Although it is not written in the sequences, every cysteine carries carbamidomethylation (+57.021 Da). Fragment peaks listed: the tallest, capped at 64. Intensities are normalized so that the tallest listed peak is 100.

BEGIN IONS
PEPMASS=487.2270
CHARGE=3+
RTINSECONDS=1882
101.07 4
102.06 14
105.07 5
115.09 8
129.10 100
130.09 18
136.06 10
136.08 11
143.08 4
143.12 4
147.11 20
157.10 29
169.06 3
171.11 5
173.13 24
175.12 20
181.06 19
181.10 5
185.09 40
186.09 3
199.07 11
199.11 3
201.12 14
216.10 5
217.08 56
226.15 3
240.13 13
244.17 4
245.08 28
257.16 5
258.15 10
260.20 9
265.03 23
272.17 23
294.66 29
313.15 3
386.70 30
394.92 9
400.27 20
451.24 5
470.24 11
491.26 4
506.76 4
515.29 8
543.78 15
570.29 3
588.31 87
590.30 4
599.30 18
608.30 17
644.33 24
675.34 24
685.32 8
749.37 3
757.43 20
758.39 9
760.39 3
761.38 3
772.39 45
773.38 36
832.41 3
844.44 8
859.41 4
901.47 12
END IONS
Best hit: DEEGQKEEDKPR 99%
Modifications: none; Elemental formula: C58H94N18O26; Monoisotopic mass: 1458.6587 Da; Intensity explained: 27%; Backbone bonds with an ion: 8 of 11; Neutral mass: 1458.659 Da
Fragment matches:
ion	m/z
imm. Q	101.07
imm. E	102.06
y1	175.12
a2	217.08
b2	245.08
y4++	258.15
y2	272.17
y3	400.27
y7++	451.24
y8-NH3++	506.76
y4	515.29
y9++	543.78
y10-H2O++	599.30
y10++	608.30
y5	644.33
y7	901.47
Probable second peptide in the scan: LSPSPTSQR (2+, m/z 486.76): b2 201.12, y4 491.26, y5 588.31, y6 675.34, y7 772.39

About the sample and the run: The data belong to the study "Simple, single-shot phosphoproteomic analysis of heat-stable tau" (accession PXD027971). The study's record names Macaca mulatta and Rattus norvegicus. Sample details: material: dorsolateral prefrontal cortex; time: 28.6 years of age; age group: aged; extract: heat-stable fraction, total lysate (unenriched). Cleaved with trypsin. Instrument of acquisition: Q Exactive.